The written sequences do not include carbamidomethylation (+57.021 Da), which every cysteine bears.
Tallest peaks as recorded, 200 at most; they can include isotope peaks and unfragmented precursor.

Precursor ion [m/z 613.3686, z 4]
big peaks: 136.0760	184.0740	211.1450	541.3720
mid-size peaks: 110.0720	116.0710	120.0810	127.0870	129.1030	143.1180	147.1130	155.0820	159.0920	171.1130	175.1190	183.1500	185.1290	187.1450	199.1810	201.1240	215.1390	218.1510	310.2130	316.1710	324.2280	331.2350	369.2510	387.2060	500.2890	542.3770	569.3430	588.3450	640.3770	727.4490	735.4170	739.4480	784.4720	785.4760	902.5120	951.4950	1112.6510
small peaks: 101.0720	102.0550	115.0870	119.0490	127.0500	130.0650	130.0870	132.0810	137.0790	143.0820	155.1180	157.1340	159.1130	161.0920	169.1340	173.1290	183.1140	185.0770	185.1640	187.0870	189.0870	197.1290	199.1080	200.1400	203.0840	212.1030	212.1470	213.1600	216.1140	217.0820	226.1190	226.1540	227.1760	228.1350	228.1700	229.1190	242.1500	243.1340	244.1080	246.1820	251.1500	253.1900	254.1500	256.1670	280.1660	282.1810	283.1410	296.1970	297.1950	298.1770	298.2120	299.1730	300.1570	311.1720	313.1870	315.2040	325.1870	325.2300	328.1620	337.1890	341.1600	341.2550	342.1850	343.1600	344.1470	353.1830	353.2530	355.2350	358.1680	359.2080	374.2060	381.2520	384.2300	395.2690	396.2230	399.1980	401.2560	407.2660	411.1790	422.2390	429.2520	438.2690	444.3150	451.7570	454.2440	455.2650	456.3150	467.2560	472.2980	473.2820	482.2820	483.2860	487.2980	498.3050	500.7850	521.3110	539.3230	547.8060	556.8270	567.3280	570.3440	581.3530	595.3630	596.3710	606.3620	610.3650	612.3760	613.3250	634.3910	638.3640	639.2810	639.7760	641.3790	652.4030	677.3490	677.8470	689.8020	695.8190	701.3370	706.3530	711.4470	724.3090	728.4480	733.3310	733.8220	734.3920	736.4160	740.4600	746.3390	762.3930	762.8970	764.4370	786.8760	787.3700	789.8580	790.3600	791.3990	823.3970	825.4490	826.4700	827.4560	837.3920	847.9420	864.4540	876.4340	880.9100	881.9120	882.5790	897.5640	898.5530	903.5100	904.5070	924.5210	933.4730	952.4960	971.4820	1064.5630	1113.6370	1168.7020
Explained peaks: 147.1130 [y(1)] | 218.1510 [y(2)] | 331.2350 [y(3)] | 444.3150 [y(4)] | 541.3720 [y(5)] | 727.4490 [y(6)] | 784.4720 [y(7)] | 897.5640 [y(8)] | 1168.7020 [y(11)] | 498.3050 [b(5)] | 569.3430 [b(6)] | 640.3770 [b(7)] | 739.4480 [b(8)] | 902.5120 [b(9)] | 451.7570 [b(9)^2] | 500.2890 [b(10)^2] | 1112.6510 [b(11)] | 556.8270 [b(11)^2] | 606.3620 [b(12)^2] | 129.1030 [y(1)-H2O] | 130.0870 [y(1)-NH3] | 200.1400 [y(2)-H2O] | 201.1240 [y(2)-NH3] | 384.2300 [y(7)-NH3^2] | 296.1970 [b(3)-NH3] | 228.1350 [VAG internal] | 242.1500 [LAG internal] | 298.2120 [LIA internal] | 310.2130 [PLV internal] | 324.2280 [PLI internal] | 328.1620 [AGQA internal] | 341.1600 [GWP internal] | 374.2060 [YPL internal] | 381.2520 [PLVA internal] | 395.2690 [PLIA internal] | 438.2690 [PLVAG internal] | 454.2440 [LGWP internal] | 539.3230 [PLVAGT internal] | 101.0720 [immonium Q] | 136.0760 [immonium Y] | 159.0920 [immonium W] | 137.0790 [immonium Y M+1] | 325.2300 [PLI internal M+1] | 542.3770 [y(5) M+1] | 570.3440 [b(6) M+1] | 641.3790 [b(7) M+1] | 728.4480 [y(6) M+1] | 785.4760 [y(7) M+1] | 903.5100 [b(9) M+1] | 904.5070 [b(9) M+2]
Peptide matches:
1. KLAGQAAVYPLVAGTLLGWPLIAK (confidence 0.99)
Modifications: none | Matched intensity: 37% | Cleavages seen: 17 of 23 | Protein match: Uncharacterized protein (NCU04276, Q1K792) | Position in protein: 69-92 | Taxon: Neurospora crassa | Order not fixed by the main ion series: K1-Q5, G14-L16

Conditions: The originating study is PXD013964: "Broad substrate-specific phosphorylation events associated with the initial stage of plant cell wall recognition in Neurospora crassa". In terms of species, the sample is from Neurospora crassa. Sample details: strain: FGSC 2489; genotype: wild type; medium: Vogel's salts, pre-grown on 2% sucrose; treatment: D-galacturonic acid + L-rhamnose; dose: 1 mM each; time: 2 minute. The protein sample was treated with trypsin for digestion. The data come from Q Exactive.